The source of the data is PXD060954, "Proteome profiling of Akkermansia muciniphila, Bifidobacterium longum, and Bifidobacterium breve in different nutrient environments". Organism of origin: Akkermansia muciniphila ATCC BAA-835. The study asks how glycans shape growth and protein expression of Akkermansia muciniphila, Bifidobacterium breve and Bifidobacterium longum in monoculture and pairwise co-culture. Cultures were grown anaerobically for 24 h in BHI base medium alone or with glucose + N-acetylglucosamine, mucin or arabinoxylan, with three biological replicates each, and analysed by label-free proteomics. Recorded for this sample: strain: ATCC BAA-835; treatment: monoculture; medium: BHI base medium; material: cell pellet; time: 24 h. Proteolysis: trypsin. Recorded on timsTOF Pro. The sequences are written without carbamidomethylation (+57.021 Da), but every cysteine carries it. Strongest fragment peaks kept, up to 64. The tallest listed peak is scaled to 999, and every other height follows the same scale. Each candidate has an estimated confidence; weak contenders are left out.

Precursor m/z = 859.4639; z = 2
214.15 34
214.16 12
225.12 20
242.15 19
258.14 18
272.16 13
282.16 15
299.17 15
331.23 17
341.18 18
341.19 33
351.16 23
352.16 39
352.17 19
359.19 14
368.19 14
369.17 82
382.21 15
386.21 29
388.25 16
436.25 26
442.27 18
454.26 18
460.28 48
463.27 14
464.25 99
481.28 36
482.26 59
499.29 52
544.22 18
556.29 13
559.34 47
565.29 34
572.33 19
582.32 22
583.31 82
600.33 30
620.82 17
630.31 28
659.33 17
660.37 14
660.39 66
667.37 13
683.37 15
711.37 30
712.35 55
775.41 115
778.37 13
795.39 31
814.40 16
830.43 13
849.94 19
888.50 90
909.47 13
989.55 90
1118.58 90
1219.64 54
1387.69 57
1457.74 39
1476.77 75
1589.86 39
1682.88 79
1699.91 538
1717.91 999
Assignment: QIGSLTETLDTVELAK (prob. 0.99)
Modified residues: none
Explained intensity: 66%
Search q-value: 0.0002
Order taken from the database: L14-K16
Fragment ions: a(2) at 214.15; b(2)-NH3 at 225.12; b(2) at 242.15; internal IGS at 258.14; b(3) at 299.17; y(3) at 331.23; internal GSLT at 359.19; b(4)-H2O at 368.19; b(4)-NH3 at 369.17; b(4) at 386.21; y(4)-H2O at 442.27; y(4) at 460.28; b(5)-H2O at 481.28; b(5)-NH3 at 482.26; b(5) at 499.29; y(5) at 559.34; a(6) at 572.33; b(6)-H2O at 582.32; b(6)-NH3 at 583.31; b(6) at 600.33; y(6) at 660.39; b(7)-H2O at 711.37; b(7)-NH3 at 712.35; y(7) at 775.41; b(8) at 830.43; y(8) at 888.50; y(9) at 989.55; y(10) at 1118.58; y(11) at 1219.64; b(13) at 1387.69; y(14) at 1476.77; y(15) at 1589.86; p at 1717.91